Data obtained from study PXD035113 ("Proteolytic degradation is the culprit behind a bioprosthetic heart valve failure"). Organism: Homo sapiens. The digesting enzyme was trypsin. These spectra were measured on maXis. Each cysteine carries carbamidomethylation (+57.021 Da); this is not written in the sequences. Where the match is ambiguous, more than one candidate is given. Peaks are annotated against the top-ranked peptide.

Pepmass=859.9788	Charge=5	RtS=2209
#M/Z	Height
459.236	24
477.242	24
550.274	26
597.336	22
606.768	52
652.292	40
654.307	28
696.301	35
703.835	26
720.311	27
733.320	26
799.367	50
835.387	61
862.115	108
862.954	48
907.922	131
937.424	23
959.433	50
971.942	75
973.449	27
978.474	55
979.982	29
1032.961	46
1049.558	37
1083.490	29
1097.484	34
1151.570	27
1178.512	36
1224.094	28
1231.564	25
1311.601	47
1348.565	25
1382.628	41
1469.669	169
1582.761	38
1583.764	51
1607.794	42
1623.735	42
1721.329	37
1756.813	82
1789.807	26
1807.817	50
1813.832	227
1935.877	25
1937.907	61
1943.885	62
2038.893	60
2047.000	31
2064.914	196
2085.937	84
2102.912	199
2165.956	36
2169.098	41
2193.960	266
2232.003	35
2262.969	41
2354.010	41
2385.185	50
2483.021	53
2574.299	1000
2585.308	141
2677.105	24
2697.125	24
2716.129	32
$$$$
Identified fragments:
| m/z | ion |
|---|---|
| 652.292 | y5 |
| 799.367 | y6 +F |
| 606.768 | y9++ +FEH |
| 1311.601 | y10 +V |
| 1382.628 | y11 +A |
| 1469.669 | y12 +S |
| 1582.761 | y13 +L |
| 835.387 | y14++ +S |
| 1756.813 | y15 +S |
| 1813.832 | y16 +G |
| 971.942 | y17++ +E |
| 2102.912 | y18 +C |
| 477.242 | b4 |
| 1083.490 | b8 |
| 1623.735 | b12 |
| 1807.817 | b14 +PS |
| 1935.877 | b15 +Q |
| 2064.914 | b16 +E |
| 1032.961 | b16++ |
| 2193.960 | b17 +E |
| 1097.484 | b17++ |
| 2354.010 | b18 +C |
| 2483.021 | b19 +E |
| 459.236 | b4-H2O |
| 937.424 | b7-H2O |
| 1789.807 | b14-H2O |
| 959.433 | b15-H2O++ |
| 2697.125 | b22-NH3 |
| 1348.565 | b22-H2O++ |
| 2165.956 | a17 |
| 1583.764 | y13 iso1 |
Leading candidate: GKQYWEYQFQHQPSQEECEGSSLSAVFEHFAMM[Oxidation]QR
P(correct): 0.50
Lower-ranked matches: GKQYWEYQFQHQPSQEECEGSSLSAVFEHFAM[Oxidation]MQR (0.45)
Precursor neutral mass: 4294.858 Da